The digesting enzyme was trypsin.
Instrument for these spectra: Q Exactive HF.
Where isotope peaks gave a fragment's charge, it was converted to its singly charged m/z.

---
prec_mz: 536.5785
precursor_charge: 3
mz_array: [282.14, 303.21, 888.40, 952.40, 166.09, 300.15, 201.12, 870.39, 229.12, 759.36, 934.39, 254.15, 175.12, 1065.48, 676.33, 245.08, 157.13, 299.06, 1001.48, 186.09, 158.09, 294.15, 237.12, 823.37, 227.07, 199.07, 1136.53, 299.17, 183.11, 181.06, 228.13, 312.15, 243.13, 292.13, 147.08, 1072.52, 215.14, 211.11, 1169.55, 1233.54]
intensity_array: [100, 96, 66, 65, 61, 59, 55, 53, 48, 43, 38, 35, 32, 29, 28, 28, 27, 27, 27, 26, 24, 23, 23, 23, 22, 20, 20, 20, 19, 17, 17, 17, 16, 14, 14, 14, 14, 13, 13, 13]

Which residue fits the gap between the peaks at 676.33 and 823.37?
Peak-to-peak difference 147.04; matches methionine (M) with oxidation, residue mass 147.04.

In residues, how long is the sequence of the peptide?
13 residues in total.

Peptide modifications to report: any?
Yes. Modification(s): oxidation on M8.

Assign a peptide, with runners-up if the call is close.
EDINAIEM[+15.9949]EEDKR
Probability correct: 0.99
Close rivals: none close

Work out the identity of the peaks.
y1 +R 175.12
y2 +K 303.21
y5 +EED 676.33
y6 +M[+15.9949] 823.37
y7 +E 952.40
y8 +I 1065.48
y9 +A 1136.53
b2 +ED 245.08
y1-NH3 158.09
y6-CH4SO 759.36
y7-CH4SO 888.40
y7-H2O 934.39
y8-CH4SO 1001.48
y9-CH4SO 1072.52
y10-NH3 1233.54
b2-H2O 227.07
internal-INA 299.17

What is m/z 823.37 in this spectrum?
m/z 823.37: y6, the last 6 residues (MEEDKR), charge 1+.

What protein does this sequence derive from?
RNA-binding protein 25 (RBM25, P49756), residues 262 to 274.

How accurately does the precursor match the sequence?
Taking 536.5788 as the calculated m/z, the error equals -0.5 ppm.